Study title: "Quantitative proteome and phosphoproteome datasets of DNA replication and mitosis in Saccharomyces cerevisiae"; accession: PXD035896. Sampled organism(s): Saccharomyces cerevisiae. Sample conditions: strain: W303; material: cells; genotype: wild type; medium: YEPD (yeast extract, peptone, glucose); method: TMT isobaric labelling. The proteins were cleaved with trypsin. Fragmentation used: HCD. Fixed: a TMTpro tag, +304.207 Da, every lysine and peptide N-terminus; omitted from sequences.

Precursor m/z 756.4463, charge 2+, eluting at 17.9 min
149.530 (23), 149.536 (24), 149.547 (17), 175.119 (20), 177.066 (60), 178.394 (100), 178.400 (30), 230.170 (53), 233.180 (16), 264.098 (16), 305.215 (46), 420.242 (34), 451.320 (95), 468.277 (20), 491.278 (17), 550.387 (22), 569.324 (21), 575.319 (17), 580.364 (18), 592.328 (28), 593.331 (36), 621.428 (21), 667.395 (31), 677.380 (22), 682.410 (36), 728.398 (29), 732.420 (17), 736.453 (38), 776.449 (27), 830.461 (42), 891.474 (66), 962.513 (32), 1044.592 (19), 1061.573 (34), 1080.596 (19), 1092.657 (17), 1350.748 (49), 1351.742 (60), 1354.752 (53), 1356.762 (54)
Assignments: 451.320 y1, 891.474 b6, 305.215 whole tag, 736.453 y4, 1061.573 b8, 420.242 b1, 962.513 b7, 776.449 b5, 550.387 y2, 677.380 b4, 621.428 y3, 1092.657 y8
Proposed peptide: DTGVVDAVK, probability 0.90
Modified residues: only the fixed ones; Chemical formula: C54[13C]14H116N12[15N]4O21; Mass error: -4.7 ppm; Bonds covered: 6 of 8; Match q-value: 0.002; Protein's organism: Saccharomyces cerevisiae; Observed mass: 1510.878 Da
Probable second peptide in the scan: YTIYSEK, charge 2, m/z 756.43; its peaks: 569.324 b2, 580.364 y2, 667.395 y3, 682.410 b3, 830.461 y4, 1044.592 y6